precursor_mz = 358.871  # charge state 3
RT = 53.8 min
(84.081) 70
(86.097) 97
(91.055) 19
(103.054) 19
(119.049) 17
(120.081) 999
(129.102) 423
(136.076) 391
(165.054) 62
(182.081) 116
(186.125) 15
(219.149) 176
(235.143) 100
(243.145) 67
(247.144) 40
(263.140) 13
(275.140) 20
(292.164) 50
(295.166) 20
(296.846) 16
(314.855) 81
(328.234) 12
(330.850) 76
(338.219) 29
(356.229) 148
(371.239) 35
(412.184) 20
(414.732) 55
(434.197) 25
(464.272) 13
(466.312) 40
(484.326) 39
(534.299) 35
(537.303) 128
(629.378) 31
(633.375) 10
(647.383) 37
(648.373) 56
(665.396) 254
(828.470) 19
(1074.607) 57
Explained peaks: 182.081 y1 | 295.166 y2 | 537.303 y5 | 665.396 y6 | 828.470 y7 | 414.732 y7²⁺ | 464.272 y8²⁺ | 247.144 b2 | 648.373 y6-NH3 | 219.149 a2 | 186.125 internal KG | 235.143 internal VY-CO | 243.145 internal KGG | 263.140 internal VY | 292.164 internal YK | 356.229 internal GGKI | 371.239 internal KGGK | 84.081 immonium K-NH3 | 86.097 immonium L/I | 120.081 immonium F | 136.076 immonium Y
Sequence: FVYKGGKIY
Confidence: 99%
Elemental formula: C54H79N11O12
Backbone bonds with an ion: 6 of 8
Measured neutral mass: 1073.591 Da
Order not fixed by the main ion series: G5-K7

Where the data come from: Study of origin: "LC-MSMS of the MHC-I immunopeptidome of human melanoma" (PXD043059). The specimen is from Homo sapiens. The sample: extract: MHC class I immunoprecipitated peptides. No protease digestion was performed before the peptides were measured. Recorded on orbitrap.